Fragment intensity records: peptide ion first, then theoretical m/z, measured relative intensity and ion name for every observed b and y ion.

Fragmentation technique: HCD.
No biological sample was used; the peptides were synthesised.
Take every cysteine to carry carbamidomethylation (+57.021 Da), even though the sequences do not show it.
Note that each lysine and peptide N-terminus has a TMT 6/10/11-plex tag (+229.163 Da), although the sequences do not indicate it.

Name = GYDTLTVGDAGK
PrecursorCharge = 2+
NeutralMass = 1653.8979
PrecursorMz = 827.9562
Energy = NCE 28
#ProductMz	abundance (%)	ion
287.192	8	b1
376.276	9	y1
433.297	17	y2
450.255	13	b2
504.334	100	y3
565.282	89	b3
619.361	8	y4
666.330	15	b4
676.383	52	y5
775.451	21	y6
779.414	32	b5
876.499	31	y7
880.461	23	b6
979.530	23	b7
989.583	10	y8
1036.551	6	b8
1090.631	56	y9
1151.578	60	b9
1205.657	10	y10
1222.615	8	b10
1279.637	4	b11
1368.721	4	y11

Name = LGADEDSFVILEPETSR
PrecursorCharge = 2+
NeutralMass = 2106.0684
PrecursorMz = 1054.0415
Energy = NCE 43
#ProductMz	abundance (%)	ion
175.119	41	y1
262.151	15	y2
343.254	37	b1
363.199	38	y3
400.276	31	b2
471.313	14	b3
492.241	3	y4
586.340	50	b4
589.294	100	y5
715.382	9	b5
718.337	5	y6
830.409	37	b6
831.421	12	y7
917.441	26	b7
944.505	6	y8
1043.573	3	y9
1064.510	25	b8
1163.578	16	b9
1190.642	3	y10
1276.662	5	b10
1277.674	18	y11
1389.746	1	b11
1392.701	3	y12
1521.743	4	y13
1764.829	1	y16

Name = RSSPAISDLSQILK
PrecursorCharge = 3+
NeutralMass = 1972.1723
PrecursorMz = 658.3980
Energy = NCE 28
#ProductMz	abundance (%)	ion
245.184	2	y2^2+
280.671	2	b3^2+
301.726	2	y3^2+
364.716	3	b5^2+
365.755	4	y4^2+
376.276	50	y1
409.271	2	y5^2+
421.258	10	b6^2+
464.774	6	b7^2+
489.360	95	y2
522.288	100	b8^2+
560.335	1	b3
578.830	52	b9^2+
602.444	39	y3
622.346	42	b10^2+
686.375	72	b11^2+
728.425	2	b5
730.502	13	y4
742.917	50	b12^2+
799.459	12	b13^2+
817.534	15	y5
841.509	2	b6
930.619	6	y6
1043.568	4	b8
1132.677	1	y8
1156.652	3	b9
1243.684	2	b10

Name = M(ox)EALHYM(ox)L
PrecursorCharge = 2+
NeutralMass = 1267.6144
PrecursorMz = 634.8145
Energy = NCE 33
#ProductMz	abundance (%)	ion
279.137	19	y2
377.206	2	b1
414.218	100	b5^2+
442.201	23	y3
495.749	40	b6^2+
506.248	4	b2
569.267	40	b7^2+
577.285	14	b3
579.260	13	y4
690.369	48	b4
692.344	2	y5
827.428	27	b5
892.423	2	y7
990.492	4	b6